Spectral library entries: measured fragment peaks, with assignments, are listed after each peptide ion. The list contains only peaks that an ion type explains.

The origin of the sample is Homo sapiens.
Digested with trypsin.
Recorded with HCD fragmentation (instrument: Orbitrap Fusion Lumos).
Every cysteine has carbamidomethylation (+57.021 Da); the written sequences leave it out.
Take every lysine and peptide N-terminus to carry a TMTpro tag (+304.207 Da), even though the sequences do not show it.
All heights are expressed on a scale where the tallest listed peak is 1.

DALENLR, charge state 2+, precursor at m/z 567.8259
112.087|0.020 <imm(R-NH3)>
158.092|0.064 <y1-NH3+>
175.119|0.404 <y1+>
271.176|0.099 <y2-NH3+>
288.203|0.084 <y2+>
305.215|0.032 <cleaved tag>
357.177|0.021 <internal LEN>
385.219|0.085 <y3-NH3+>
402.246|0.302 <y3+>
420.242|0.221 <b1+>
428.215|0.023 <internal ALEN>
491.279|0.185 <b2+>
531.289|0.039 <y4+>
558.821|0.045 <parent-H2O++>
559.314|0.024 <parent-NH3++>
576.369|0.037 <a3+>
604.363|0.281 <b3+>
644.372|0.050 <y5+>
697.404|0.033 <y6-H2O+>
705.411|0.033 <a4+>
715.409|1.000 <y6+>
733.405|0.285 <b4+>
819.453|0.034 <a5+>
847.448|0.365 <b5+>
932.537|0.027 <a6+>
960.536|0.039 <b6+>
Certainty: confident